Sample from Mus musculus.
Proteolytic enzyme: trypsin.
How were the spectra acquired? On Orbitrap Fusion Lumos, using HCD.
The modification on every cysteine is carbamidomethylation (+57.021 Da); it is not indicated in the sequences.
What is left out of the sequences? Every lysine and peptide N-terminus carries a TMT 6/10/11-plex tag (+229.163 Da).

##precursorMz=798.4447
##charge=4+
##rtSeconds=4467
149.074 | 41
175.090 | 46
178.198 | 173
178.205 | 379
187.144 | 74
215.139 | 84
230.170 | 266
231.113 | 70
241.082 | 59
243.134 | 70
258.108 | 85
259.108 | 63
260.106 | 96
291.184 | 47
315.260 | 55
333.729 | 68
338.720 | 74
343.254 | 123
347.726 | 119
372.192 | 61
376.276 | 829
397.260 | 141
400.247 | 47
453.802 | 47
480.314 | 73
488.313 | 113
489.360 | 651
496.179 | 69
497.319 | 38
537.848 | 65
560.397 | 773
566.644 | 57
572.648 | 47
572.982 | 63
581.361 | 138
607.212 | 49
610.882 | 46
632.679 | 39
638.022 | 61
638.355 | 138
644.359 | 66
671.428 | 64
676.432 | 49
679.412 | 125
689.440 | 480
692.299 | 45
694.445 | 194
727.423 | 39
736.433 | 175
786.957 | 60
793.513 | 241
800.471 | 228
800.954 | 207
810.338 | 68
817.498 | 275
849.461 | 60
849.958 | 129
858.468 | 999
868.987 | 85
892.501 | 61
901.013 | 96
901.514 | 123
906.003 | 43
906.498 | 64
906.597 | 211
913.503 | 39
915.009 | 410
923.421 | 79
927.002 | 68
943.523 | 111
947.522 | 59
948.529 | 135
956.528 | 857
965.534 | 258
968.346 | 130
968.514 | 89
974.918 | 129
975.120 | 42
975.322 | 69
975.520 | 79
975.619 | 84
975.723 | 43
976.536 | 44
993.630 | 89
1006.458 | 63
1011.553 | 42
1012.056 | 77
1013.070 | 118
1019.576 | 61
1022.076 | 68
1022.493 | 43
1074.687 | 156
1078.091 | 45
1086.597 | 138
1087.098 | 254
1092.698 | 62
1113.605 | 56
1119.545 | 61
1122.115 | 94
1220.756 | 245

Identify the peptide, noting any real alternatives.
IHTIVISVQHNEDITLEAMQEALK
Match confidence: confident, 99%

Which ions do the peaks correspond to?
y1+ 376.276 | y2+ 489.360 | y3+ 560.397 | y4+ 689.440 | y5+ 817.498 | y7+ 1019.576 | b1+ 343.254 | b2+ 480.314 | b3+ 581.361 | b3++ 291.184 | b4+ 694.445 | b4++ 347.726 | b5+ 793.513 | b5++ 397.260 | b6+ 906.597 | b6++ 453.802 | b7+ 993.630 | b7++ 497.319 | b8+ 1092.698 | b9+ 1220.756 | b9++ 610.882 | b10++ 679.412 | b11++ 736.433 | b12++ 800.954 | b13++ 858.468 | b13+++ 572.648 | b14++ 915.009 | b15++ 965.534 | b16++ 1022.076 | b17++ 1086.597 | b18++ 1122.115 | y4-H2O+ 671.428 | y5-NH3+ 800.471 | y5-H2O++ 400.247 | b4-H2O+ 676.432 | b4-H2O++ 338.720 | b7-H2O+ 975.619 | b7-H2O++ 488.313 | b8-H2O+ 1074.687 | b8-H2O++ 537.848 | b11-H2O++ 727.423 | b13-H2O++ 849.461 | b13-NH3++ 849.958 | b14-H2O++ 906.003 | b14-NH3++ 906.498 | b15-H2O++ 956.528 | b16-H2O++ 1013.070 | b17-NH3++ 1078.091 | b18-NH3++ 1113.605 | a1+ 315.260 | int(TI-CO) 187.144 | int(TI) 215.139 | int(LE) 243.134 | int(QE) 258.108 | int(MQ) 260.106 | int(HNED) 496.179 | intact tag 230.170 | b13+++ M+1 572.982 | b17++ M+1 1087.098

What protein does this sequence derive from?
S-adenosylmethionine synthase isoform type-1 (Mat1a, Q91X83), residues 201 to 224.

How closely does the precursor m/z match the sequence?
The m/z should be 798.4441 in theory, so the error is +0.7 ppm.

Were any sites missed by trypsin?
It has none.